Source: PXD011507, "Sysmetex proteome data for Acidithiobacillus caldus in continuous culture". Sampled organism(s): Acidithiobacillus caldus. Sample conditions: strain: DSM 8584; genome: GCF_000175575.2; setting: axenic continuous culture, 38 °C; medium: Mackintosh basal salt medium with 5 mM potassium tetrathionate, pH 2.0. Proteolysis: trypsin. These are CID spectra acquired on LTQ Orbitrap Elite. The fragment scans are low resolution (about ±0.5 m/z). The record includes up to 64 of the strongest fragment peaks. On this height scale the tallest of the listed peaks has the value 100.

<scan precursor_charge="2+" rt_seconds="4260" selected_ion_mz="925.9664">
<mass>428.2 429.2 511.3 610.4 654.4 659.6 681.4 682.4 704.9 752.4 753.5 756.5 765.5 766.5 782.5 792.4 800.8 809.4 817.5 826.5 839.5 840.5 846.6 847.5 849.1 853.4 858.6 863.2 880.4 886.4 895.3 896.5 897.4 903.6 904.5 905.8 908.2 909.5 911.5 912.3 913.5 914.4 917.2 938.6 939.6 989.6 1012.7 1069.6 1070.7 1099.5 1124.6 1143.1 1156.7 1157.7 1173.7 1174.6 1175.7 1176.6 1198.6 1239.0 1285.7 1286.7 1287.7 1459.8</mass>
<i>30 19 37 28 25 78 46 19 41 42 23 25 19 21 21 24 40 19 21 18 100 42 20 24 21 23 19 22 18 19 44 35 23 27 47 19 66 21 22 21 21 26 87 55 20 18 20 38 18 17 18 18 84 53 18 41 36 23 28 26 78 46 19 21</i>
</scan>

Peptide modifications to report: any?
None.

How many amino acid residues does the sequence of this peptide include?
Residue count: 17.

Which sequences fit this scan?
TGYMIESMVSAAVHNIK
Confidence in the match: secure

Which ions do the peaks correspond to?
y4 (511.3), y5 (610.4), y6 (681.4), y6 iso1 (682.4), y7 (752.4), y7 iso1 (753.5), y14++ (765.5), b7 (782.5), y8 (839.5), y8 iso1 (840.5), precursor-H2O++ (917.2), y9 (938.6), y9 iso1 (939.6), y10 (1069.6), y10 iso1 (1070.7), b10 (1099.5), y11 (1156.7), y11 iso1 (1157.7), y12 (1285.7), y12 iso1 (1286.7)

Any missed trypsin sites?
None were missed.